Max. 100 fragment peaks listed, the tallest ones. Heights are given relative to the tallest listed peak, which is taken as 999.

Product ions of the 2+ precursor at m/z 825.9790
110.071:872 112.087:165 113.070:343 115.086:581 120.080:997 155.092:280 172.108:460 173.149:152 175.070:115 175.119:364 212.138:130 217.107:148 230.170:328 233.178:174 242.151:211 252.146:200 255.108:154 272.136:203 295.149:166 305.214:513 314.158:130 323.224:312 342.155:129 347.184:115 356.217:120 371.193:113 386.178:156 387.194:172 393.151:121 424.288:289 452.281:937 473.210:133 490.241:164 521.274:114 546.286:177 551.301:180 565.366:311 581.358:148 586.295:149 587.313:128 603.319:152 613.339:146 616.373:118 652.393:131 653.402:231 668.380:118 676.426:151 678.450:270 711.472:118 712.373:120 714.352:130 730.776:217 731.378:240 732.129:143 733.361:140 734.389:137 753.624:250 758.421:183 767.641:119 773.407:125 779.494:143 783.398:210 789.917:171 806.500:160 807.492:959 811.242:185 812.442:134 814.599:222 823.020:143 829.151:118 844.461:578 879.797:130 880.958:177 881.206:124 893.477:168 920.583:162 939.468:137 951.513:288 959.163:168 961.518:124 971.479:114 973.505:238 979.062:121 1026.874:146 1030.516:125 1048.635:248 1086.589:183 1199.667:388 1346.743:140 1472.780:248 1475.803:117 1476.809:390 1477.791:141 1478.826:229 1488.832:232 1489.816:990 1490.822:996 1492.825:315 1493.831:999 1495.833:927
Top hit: (tmtpro)-FLLELQISNNR - confident
Calculated monoisotopic mass: 1649.9425 Da
Error: +0.5 ppm
Explained intensity: 32%
Backbone bonds with an ion: 8 of 10
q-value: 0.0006
From protein: Ribonuclease inhibitor (RNH1, P13489)
Protein positions: 342-352
Stretches of unproven order: S8-N10
Ions assigned:
175.119: y1 +R
490.241: y4 +SNN
603.319: y5 +I
731.378: y6 +Q
844.461: y7 +L
973.505: y8 +E
1086.589: y9 +L
1199.667: y10 +L
452.281: b1 +(tmtpro)-F
565.366: b2 +L
678.450: b3 +L
807.492: b4 +E
920.583: b5 +L
1048.635: b6 +Q
272.136: y2-NH3
386.178: y3-NH3
473.210: y4-NH3
586.295: y5-NH3
714.352: y6-NH3
424.288: a1
779.494: a4
356.217: internal LLE
371.193: internal ELQ
112.087: immonium R-NH3
120.080: immonium F
305.214: cleaved tag

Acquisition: Organism: Homo sapiens. Conditions of this sample: run type: fraction series; material: spinal cord tissue; extract: high-pH reversed-phase peptide fraction; fraction: 24. Digest: trypsin. For these measurements the instrument was Orbitrap Astral and fragmentation was done by HCD.